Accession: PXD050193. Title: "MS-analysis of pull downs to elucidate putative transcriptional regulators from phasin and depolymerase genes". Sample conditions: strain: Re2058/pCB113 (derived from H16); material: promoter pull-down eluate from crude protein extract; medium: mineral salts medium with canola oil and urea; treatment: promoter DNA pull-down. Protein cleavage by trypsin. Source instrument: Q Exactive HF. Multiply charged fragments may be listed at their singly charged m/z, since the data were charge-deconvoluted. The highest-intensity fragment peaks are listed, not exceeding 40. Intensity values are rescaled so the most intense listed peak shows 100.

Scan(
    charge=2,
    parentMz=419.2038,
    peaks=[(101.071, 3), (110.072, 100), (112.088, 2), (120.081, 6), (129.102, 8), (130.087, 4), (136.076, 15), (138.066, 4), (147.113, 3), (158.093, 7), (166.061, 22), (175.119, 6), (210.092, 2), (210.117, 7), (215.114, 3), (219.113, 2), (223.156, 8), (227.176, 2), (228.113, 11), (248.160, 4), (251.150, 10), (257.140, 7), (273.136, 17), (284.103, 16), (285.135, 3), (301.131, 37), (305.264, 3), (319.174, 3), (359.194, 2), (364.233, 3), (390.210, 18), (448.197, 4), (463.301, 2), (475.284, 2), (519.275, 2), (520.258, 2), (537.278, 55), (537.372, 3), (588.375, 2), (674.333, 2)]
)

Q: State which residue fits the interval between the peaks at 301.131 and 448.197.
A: Observed difference: 147.066. Matching residue: phenylalanine (F). Residue mass: 147.068.

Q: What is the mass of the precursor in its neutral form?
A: 836.393 Da, the result of (m/z minus 1.00728) times 2.

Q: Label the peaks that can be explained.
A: 175.119 y1 | 319.174 y3 | 390.210 y4 | 537.278 y5 | 674.333 y6 | 301.131 b2 | 448.197 b3 | 158.093 y1-NH3 | 215.114 y2-NH3 | 519.275 y5-H2O | 520.258 y5-NH3 | 273.136 a2 | 219.113 internal FA | 257.140 internal HF-CO | 285.135 internal HF | 110.072 imm. H | 112.088 imm. R-NH3 | 120.081 imm. F | 136.076 imm. Y

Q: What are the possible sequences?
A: YHFASGR [very strong, 99%]

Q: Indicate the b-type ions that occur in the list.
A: b2 and b3.

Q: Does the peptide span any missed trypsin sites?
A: None were missed.

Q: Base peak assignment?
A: m/z 110.072, ion imm. H, the immonium ion of histidine.